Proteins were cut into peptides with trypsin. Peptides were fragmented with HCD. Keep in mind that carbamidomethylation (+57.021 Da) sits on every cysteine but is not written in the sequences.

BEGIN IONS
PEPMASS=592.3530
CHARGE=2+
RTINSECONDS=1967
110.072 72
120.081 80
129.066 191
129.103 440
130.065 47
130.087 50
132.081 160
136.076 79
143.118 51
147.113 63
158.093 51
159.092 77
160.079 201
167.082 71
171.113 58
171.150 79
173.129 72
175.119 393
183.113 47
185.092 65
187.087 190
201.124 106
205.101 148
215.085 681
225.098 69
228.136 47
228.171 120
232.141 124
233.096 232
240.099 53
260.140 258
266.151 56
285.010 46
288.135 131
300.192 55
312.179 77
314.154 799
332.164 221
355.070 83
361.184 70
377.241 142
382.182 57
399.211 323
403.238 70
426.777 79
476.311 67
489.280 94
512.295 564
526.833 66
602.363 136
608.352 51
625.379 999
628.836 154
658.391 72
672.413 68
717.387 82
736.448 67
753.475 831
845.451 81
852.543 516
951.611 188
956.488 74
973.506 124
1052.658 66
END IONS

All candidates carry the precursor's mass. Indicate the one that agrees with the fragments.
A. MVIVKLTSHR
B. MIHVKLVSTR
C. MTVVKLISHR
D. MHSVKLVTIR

Candidate C: MTVVKLISHR. Matches among the b and y ions: 5 for A, 3 for B, 16 for C and 3 for D.

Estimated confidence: 99%
Labelled peaks:
- y5, 625.379
- y6, 753.475
- b3-H2O, 314.154
- b2-H2O, 215.085
- y4, 512.295
- y7, 852.543
- y1, 175.119
- y3, 399.211
- b2, 233.096
- b3, 332.164
- y8, 951.611
- a2, 205.101
- y6++, 377.241
- internal VK, 228.171
- internal TV, 201.124
- y7++, 426.777
- y2, 312.179
- imm(H), 110.072
- internal TV-CO, 173.129
- internal SH, 225.098
- b6, 672.413
- y8++, 476.311
- y6-NH3, 736.448
- y9, 1052.658
- y9++, 526.833
- y3-NH3, 382.182
- internal TVV, 300.192
- y1-NH3, 158.093
- y5-NH3, 608.352
- internal TV-H2O, 183.113